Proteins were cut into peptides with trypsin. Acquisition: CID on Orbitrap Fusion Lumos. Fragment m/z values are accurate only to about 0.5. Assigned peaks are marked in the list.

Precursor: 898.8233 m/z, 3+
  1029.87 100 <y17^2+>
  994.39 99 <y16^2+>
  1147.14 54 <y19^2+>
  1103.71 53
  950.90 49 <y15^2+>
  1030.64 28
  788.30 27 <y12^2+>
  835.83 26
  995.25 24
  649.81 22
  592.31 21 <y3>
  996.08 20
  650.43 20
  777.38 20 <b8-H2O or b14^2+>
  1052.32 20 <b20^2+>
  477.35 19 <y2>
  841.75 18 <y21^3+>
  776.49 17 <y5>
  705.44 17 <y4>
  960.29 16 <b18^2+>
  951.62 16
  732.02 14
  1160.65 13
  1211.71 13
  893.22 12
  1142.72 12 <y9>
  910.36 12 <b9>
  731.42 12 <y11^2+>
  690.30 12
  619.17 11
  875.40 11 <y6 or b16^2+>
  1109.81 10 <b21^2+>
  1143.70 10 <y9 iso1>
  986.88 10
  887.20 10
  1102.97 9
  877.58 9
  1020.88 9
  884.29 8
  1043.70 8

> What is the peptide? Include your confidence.
TATESFASDPILYRPVAVALDTK[TMT6plex]
Estimated confidence: 99%
Other candidates: none

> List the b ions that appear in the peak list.
b9, b18, b20 and b21.

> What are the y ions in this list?
y2, y3, y4, y5, y9, y11, y12, y15, y16, y17, y19 and y21.